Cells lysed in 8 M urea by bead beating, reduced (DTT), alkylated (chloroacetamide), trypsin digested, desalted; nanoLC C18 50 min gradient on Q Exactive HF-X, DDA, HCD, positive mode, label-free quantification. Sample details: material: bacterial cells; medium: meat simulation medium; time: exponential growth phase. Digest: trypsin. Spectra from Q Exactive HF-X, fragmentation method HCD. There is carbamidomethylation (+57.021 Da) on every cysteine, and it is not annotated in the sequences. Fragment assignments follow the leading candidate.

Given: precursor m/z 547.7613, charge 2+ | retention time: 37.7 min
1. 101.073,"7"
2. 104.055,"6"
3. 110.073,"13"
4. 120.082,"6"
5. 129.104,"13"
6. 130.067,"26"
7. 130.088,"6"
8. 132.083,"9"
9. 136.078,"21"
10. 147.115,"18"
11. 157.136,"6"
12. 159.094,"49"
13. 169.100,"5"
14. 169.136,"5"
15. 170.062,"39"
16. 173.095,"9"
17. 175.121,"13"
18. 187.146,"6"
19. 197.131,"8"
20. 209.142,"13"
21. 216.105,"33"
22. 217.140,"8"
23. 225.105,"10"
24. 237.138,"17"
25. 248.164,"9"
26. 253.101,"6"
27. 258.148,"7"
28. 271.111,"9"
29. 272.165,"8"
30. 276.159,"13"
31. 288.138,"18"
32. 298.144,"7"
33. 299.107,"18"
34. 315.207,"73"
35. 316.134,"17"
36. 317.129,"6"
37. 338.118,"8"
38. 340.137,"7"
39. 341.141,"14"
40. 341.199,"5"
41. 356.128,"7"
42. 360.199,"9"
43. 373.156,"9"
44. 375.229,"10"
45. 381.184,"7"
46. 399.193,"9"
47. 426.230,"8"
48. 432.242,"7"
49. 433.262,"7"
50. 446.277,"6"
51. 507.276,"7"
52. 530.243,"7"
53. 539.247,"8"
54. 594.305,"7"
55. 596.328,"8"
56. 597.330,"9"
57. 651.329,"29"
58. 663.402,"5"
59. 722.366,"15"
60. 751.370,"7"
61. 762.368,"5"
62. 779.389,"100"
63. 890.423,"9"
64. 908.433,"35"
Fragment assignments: [(779.39, "y8"), (159.09, "imm(W)"), (908.43, "y9"), (651.33, "y6"), (288.14, "a2"), (316.13, "b2"), (722.37, "y7"), (175.12, "y1"), (890.42, "y9-H2O"), (373.16, "b3"), (360.20, "y3"), (539.25, "precursor-NH3++"), (507.28, "y4"), (594.31, "y5"), (120.08, "imm(F)"), (762.37, "y8-NH3")]
Shortlist:
- WEGAGSFNAR: 99%
Monoisotopic mass: 1093.4941 Da
Error: +12.7 ppm
Bond coverage: 8 of 9
Measured neutral mass: 1093.508 Da
Order not fixed by the main ion series: N8-A9